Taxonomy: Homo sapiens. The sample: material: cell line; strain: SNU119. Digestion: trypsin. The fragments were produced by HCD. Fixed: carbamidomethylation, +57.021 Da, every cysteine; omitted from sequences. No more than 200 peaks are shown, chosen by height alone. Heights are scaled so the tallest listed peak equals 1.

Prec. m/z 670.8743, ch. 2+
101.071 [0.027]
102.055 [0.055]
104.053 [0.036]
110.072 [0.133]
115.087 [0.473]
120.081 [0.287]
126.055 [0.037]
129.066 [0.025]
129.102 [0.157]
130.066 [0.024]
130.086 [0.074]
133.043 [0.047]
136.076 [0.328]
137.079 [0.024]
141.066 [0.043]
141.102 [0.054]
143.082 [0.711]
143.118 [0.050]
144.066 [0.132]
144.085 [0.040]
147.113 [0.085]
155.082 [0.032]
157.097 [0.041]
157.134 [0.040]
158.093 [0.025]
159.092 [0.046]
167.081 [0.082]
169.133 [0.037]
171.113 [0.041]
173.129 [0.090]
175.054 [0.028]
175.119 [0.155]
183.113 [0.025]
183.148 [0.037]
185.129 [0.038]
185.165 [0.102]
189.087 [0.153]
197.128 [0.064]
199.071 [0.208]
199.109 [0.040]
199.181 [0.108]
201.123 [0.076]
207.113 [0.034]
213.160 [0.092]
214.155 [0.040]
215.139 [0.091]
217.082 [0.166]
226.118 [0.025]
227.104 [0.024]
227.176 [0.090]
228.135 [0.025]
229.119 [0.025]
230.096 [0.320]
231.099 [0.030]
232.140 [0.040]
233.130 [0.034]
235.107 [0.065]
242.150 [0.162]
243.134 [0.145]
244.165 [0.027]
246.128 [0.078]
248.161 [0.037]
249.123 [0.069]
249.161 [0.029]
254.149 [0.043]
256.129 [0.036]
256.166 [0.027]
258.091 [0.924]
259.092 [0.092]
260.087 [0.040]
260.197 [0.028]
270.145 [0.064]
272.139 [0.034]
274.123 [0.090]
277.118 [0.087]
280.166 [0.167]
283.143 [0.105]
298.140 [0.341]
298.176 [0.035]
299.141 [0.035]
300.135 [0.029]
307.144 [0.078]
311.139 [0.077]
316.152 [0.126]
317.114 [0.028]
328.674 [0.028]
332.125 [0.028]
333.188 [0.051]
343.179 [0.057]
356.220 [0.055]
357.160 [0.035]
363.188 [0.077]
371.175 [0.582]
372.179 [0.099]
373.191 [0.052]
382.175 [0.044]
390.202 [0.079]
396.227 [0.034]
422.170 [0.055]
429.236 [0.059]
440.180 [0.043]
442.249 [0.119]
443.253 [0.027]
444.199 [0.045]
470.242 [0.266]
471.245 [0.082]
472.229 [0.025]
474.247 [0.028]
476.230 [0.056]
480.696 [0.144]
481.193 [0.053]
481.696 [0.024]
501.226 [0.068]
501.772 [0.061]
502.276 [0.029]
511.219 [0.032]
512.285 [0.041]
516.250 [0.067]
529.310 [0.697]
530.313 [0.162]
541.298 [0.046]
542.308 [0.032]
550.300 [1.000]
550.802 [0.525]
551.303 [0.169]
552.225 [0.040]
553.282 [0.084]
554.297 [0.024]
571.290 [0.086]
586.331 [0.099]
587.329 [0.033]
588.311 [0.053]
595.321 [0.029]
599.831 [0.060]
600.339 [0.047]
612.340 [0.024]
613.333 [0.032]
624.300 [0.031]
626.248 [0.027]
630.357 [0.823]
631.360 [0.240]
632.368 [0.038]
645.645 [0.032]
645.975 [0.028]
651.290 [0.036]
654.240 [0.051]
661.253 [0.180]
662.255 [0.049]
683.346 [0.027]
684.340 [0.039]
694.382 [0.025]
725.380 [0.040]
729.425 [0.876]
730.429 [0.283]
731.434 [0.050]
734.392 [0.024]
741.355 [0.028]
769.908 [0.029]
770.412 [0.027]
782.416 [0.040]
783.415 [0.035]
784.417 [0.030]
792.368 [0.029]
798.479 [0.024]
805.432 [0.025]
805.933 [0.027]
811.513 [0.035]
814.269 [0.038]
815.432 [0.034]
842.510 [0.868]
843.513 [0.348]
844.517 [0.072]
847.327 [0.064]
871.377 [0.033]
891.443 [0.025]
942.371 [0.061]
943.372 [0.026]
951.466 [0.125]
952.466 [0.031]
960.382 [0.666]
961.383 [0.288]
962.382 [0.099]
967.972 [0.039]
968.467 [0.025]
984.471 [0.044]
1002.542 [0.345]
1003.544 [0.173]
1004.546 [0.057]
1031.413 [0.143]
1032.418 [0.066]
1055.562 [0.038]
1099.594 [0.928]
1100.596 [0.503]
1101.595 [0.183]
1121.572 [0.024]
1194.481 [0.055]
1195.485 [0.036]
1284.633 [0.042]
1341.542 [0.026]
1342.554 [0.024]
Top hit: (carb)-VVPCLVTPVTGR
Confidence: near certain, 99%
Modifications: carbamylation on the N-terminus
Mass error: +4.4 ppm
Explained intensity: 60%
Source protein: Filamin-B (FLNB, O75369)
Location: 988-999
Measured neutral mass: 1339.734 Da
Annotated peaks: 550.30 [y10++]; 1099.59 [y10]; 258.09 [int(PC)]; 729.43 [y7]; 842.51 [y8]; 630.36 [y6]; 143.08 [b1]; 529.31 [y5]; 371.18 [int(PCL)]; 550.80 [y10++ isotope]; 1100.60 [y10 isotope]; 115.09 [a1]; 843.51 [y8 isotope]; 1002.54 [y9]; 230.10 [int(PC-CO)]; 730.43 [y7 isotope]; 470.24 [int(VPCL)]; 631.36 [y6 isotope]; 1101.60 [y10 2nd isotope]; 1003.54 [y9 isotope]; 551.30 [y10++ 2nd isotope]; 280.17 [int(VTP-H2O)]; 242.15 [b2]; 530.31 [y5 isotope]; 175.12 [y1]; 185.17 [int(LV-CO)]; 372.18 [int(PCL) isotope]; 213.16 [int(LV)]; 259.09 [int(PC) isotope]; 274.12 [int(CL)]; 173.13 [int(VT-CO)]; 571.29 [int(PCLVT)]; 471.25 [int(VPCL) isotope]; 246.13 [int(CL-CO)]; 201.12 [int(VT)]; 844.52 [y8 2nd isotope]; 197.13 [int(VP)]; 501.77 [y9++]; 599.83 [y11++]; 1004.55 [y9 2nd isotope]; 373.19 [int(CLV)]; 333.19 [y3]; 731.43 [y7 2nd isotope]; 133.04 [imm(C(cam))]; 541.30 [y10-H2O++]; 512.29 [y5-NH3]; 171.11 [int(TP-CO)]; 199.11 [int(TP)]; 144.09 [b1 isotope]; 214.16 [a2]; 232.14 [y2]; 632.37 [y6 2nd isotope]; 169.13 [int(VP-CO)]; 357.16 [int(VPC)]; 298.18 [int(VTP)]; 613.33 [y6-NH3]; 231.10 [int(PC-CO) isotope]; 502.28 [y9++ isotope]; 158.09 [y1-NH3]; 183.11 [int(VT-H2O)]